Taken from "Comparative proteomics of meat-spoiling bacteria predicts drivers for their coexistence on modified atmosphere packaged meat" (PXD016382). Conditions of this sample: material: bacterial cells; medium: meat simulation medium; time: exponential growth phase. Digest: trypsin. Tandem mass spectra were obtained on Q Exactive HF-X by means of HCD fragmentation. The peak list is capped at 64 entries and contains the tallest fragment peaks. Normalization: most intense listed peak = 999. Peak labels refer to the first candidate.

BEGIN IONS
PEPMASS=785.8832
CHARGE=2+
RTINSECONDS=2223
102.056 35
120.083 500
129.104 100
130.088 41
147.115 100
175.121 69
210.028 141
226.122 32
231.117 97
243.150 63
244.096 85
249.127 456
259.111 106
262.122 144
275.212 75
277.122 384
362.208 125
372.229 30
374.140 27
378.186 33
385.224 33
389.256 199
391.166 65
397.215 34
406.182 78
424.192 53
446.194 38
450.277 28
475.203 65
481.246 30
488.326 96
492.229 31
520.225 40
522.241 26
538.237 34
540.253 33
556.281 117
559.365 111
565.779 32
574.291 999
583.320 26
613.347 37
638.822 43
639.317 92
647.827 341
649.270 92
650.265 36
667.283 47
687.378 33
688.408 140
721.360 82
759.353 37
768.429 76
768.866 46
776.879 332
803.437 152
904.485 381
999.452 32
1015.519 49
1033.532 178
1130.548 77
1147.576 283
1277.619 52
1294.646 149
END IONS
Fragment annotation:
* 147.12 = y1 +K
* 275.21 = y2 +K
* 389.26 = y3 +N
* 488.33 = y4 +V
* 559.37 = y5 +A
* 688.41 = y6 +E
* 803.44 = y7 +D
* 904.49 = y8 +T
* 1033.53 = y9 +E
* 1147.58 = y10 +N
* 574.29 = y10^2
* 1294.65 = y11 +F
* 647.83 = y11^2
* 721.36 = y12^2 +F
* 277.12 = b2 +EF
* 424.19 = b3 +F
* 538.24 = b4 +N
* 667.28 = b5 +E
* 129.10 = y1-18
* 130.09 = y1-17
* 372.23 = y3-17
* 1015.52 = y9-18
* 1130.55 = y10-17
* 565.78 = y10-17^2
* 1277.62 = y11-17
* 638.82 = y11-18^2
* 639.32 = y11-17^2
* 259.11 = b2-18
* 406.18 = b3-18
* 520.23 = b4-18
* 649.27 = b5-18
* 102.06 = a1
* 249.13 = a2
* 776.88 = parent-18^2
* 243.15 = internal-NK
* 244.10 = internal-NE
* 262.12 = internal-FN
* 391.17 = internal-FNE
* 120.08 = F immonium
First choice: EFFNETDEAVNKK, 99%
Mods: none
Formula: C69H103N17O25
Calculated mass: 1569.7311 Da
Error: +13.2 ppm
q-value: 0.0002
Taxon: Brochothrix thermosphacta